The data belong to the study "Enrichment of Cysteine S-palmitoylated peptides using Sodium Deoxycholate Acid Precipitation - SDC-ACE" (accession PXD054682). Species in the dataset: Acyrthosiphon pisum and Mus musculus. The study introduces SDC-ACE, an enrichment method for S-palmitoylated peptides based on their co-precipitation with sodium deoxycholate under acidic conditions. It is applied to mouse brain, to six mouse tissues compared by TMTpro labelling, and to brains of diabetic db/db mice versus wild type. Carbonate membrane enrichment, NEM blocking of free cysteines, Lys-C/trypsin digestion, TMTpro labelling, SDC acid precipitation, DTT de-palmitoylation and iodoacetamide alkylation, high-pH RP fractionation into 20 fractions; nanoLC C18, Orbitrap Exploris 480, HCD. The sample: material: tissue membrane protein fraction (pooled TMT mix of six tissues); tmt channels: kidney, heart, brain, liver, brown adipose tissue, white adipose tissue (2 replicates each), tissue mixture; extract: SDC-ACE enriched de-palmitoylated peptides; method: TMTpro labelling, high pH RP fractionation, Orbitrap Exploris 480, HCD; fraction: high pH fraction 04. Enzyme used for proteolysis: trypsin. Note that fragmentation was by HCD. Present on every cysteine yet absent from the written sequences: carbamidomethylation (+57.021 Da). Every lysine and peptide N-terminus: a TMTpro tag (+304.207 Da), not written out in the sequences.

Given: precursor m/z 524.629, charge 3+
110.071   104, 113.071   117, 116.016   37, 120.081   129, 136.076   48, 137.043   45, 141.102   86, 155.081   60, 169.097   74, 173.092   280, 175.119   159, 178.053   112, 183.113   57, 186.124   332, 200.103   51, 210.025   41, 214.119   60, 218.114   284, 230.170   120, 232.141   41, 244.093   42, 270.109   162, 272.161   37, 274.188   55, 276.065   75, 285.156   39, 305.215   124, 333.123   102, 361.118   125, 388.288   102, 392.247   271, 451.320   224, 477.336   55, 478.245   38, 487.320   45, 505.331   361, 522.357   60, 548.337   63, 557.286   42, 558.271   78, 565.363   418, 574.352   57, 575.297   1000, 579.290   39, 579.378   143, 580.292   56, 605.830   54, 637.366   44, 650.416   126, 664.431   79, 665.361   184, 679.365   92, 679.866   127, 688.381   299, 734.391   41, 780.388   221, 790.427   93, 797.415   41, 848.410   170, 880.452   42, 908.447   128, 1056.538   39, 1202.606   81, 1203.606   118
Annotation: tag ion at 305.215 | b1 at 392.247 | y1 at 451.320 | a2 at 477.336 | b2-H2O at 487.320 | b2 at 505.331 | y2-NH3 at 548.337 | y2 at 565.363 | a3 at 637.366 | y3 at 664.431 | b3 at 665.361 | b4 at 780.388 | a5 at 880.452 | b5 at 908.447
ID: SICDQVNK
ID confidence: 0.99
Theoretical neutral mass: 1570.8634 Da; Share of listed intensity explained: 28%; Organism: Mus musculus; Observed mass: 1570.865 Da; Order not fixed by the main ion series: none